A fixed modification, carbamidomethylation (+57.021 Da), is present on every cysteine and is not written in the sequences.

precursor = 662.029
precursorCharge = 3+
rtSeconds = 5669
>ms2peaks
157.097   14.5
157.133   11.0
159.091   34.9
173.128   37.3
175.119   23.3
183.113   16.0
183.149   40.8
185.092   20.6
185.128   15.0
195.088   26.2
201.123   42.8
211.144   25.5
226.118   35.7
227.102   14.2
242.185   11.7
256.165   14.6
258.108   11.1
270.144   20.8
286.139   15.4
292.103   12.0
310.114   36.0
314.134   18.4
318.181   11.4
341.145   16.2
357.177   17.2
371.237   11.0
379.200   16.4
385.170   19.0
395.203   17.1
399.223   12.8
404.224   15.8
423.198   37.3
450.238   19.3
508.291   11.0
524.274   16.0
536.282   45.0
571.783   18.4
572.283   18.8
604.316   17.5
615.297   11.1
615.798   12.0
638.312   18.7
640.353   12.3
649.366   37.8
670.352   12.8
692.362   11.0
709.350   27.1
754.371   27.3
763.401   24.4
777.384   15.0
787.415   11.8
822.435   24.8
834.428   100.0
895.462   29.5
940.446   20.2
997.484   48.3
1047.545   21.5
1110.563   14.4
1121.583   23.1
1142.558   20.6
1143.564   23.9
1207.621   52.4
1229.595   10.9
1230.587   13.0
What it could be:
1. HGDIILKPLYGNGGAGVFR (firm, 99%)
Modified residues: none
Elemental formula: C91H142N26O24
Cleavages seen: 10 of 18
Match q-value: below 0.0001
Protein match: Glutathione synthetase (gshB, Q5LWE1)
Location: 152-170
Species: Ruegeria pomeroyi
Interpreted peaks:
175.119	y1
195.088	b2
286.139	int GDI
292.103	b3-H2O
310.114	b3
395.203	a4
399.223	int GDII
404.224	y3-NH3
423.198	b4
508.291	a5
536.282	b5
604.316	y12^2+
649.366	b6
834.428	y9
997.484	y10
1110.563	y11
1207.621	y12
Probable second peptide in the scan: SPEAIAALSPEEFHVTQR, 3+, precursor 661.34. Ions: b2 185.092, b3 314.134, b4 385.170, y5 640.353, y6 787.415, y9 1142.558, y10 1229.595

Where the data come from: Species listed for the study: Alteromonas macleodii and Ruegeria pomeroyi DSS-3. Experimental condition: strain: DSS-3; material: cells; medium: acetate. The digest was prepared with trypsin. Data were collected on Orbitrap Fusion.